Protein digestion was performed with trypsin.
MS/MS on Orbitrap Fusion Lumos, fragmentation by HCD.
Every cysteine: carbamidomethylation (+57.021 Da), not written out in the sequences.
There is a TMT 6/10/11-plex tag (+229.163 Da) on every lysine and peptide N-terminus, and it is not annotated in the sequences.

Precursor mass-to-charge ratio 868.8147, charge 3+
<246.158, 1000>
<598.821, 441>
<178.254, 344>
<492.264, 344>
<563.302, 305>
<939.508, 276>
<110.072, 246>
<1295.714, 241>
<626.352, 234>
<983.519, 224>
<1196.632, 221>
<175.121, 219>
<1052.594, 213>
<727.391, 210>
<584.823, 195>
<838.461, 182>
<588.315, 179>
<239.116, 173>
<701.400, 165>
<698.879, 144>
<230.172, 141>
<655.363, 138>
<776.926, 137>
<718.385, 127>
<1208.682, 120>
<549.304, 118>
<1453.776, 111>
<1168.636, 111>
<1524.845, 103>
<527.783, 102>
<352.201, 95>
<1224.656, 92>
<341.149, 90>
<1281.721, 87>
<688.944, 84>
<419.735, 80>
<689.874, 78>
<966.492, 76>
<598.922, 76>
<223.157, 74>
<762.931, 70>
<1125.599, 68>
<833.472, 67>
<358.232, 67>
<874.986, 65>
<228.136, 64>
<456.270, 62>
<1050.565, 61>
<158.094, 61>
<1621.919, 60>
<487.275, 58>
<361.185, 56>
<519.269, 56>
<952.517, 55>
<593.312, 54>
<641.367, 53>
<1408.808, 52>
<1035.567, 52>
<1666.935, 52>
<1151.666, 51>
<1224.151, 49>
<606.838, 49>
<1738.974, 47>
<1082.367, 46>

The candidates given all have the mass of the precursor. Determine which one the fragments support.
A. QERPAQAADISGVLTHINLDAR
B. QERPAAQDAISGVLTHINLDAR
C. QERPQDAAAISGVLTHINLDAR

Answer: C
Per candidate, the matched b and y ions number 24 for A, 26 for B and 30 for C.

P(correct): 99%
Fragment ions: 246.158 is y2, 598.821 is b9^2, 492.264 is b6^2, 563.302 is b8^2, 939.508 is y8, 110.072 is imm(H), 1295.714 is y12, 626.352 is b3-17, 983.519 is b6, 1196.632 is b9, 175.121 is y1, 1052.594 is y9, 727.391 is b12^2, 838.461 is y7, 588.315 is y5, 239.116 is int. TH, 701.400 is y6, 698.879 is b11^2, 230.172 is intact tag, 655.363 is b10^2, 776.926 is b13^2, 718.385 is b12-18^2, 1208.682 is y11, 1453.776 is b12, 1168.636 is a9, 527.783 is b7^2, 352.201 is int. LTH, 341.149 is int. PQD, 419.735 is y7^2, 689.874 is b11-18^2, 966.492 is b6-17, 1125.599 is b8, 833.472 is b14^2, 358.232 is b1, 874.986 is b15-18^2, 228.136 is int. IN, 158.094 is y1-17, 1621.919 is y16, 487.275 is b2, 361.185 is y3, 519.269 is b7-17^2, 952.517 is b16^2, 1408.808 is y13, 1035.567 is y9-17, 1151.666 is y10